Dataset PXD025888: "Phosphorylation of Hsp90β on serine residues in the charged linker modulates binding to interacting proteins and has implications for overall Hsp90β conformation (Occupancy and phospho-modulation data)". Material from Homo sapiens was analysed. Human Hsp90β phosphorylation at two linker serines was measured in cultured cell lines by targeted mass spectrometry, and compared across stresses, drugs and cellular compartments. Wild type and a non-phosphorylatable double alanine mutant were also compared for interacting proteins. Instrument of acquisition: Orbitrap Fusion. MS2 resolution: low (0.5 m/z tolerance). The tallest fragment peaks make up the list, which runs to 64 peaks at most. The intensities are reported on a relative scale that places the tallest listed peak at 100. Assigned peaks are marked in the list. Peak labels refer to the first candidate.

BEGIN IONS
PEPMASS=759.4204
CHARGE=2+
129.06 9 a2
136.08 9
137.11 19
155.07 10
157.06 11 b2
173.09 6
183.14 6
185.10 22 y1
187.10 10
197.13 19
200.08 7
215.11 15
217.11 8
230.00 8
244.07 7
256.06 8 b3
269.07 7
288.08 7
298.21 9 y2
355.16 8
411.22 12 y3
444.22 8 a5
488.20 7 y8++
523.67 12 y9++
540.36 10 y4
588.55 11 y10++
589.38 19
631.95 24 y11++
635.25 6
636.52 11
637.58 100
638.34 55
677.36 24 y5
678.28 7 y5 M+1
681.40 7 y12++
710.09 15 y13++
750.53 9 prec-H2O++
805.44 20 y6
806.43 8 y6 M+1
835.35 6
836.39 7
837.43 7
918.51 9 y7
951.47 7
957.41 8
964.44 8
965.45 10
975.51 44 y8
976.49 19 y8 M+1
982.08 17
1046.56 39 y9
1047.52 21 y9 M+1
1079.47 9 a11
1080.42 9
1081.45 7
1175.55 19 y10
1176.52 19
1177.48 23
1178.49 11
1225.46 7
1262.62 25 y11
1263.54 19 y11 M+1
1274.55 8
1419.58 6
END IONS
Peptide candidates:
1. VGVSEAGLQHEILR(+10)	very high
Modifications: a heavy SILAC label on R14
Matched intensity: 47%
Neutral mass: 1516.826 Da
Residues whose order the peaks leave open: none